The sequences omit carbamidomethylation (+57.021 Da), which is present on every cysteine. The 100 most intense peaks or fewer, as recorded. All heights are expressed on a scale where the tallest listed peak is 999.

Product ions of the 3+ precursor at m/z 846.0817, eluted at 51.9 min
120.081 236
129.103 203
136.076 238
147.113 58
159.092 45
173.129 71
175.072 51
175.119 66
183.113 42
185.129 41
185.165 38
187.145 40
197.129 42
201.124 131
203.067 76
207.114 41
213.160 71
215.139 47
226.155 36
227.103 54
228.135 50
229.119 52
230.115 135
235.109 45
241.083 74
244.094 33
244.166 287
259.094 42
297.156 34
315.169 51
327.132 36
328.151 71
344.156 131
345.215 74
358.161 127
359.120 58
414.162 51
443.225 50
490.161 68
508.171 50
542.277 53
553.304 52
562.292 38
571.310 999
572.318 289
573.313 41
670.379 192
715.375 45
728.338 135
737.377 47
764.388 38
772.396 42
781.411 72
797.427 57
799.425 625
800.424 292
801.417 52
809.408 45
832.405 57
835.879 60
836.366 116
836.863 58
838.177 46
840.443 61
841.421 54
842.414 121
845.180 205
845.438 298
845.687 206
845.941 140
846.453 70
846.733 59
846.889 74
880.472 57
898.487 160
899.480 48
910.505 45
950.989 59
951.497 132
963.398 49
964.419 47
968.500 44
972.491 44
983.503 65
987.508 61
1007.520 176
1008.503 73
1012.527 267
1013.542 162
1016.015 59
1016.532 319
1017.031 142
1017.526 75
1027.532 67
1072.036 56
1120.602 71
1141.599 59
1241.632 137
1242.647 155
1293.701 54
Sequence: DSSSMMQTLLTVTQNVEVPETPK selected as M+1
Probability: 85%
Chemical formula: C106H179N27O40S2
Protein match: Melanoma-associated antigen D2 (MAGED2, Q9UNF1)
Location: 22-44
Species: Homo sapiens
Measured neutral mass: 2535.223 Da (M+1 peak)
Stretches of unproven order: D1-S2, S3-M5, M6-V12, T13-Q14, P19-E20
Fragment matches: y1-H2O = 129.103, y1 = 147.113, a2 = 175.072, b2 = 203.067, y2-H2O = 226.155, y4-NH3++ = 229.119, y2 = 244.166, internal-PET = 328.151, internal-TQN = 344.156, y3 = 345.215, b4-H2O = 359.120, internal-VTQN = 443.225, b5-H2O = 490.161, b5 = 508.171, y5-H2O = 553.304, y10-NH3++ = 562.292, y5 = 571.310, y5 iso1 = 572.318, y6 = 670.379, y7-H2O = 781.411, y7 = 799.425, y7 iso1 = 800.424, y8-H2O = 880.472, y8 = 898.487, b9-H2O = 963.398, y9 = 1012.527, y11 = 1241.632

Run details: In terms of species, the sample is from Homo sapiens. The peptides come from proteins digested with trypsin. The technique used to fragment the peptides was HCD.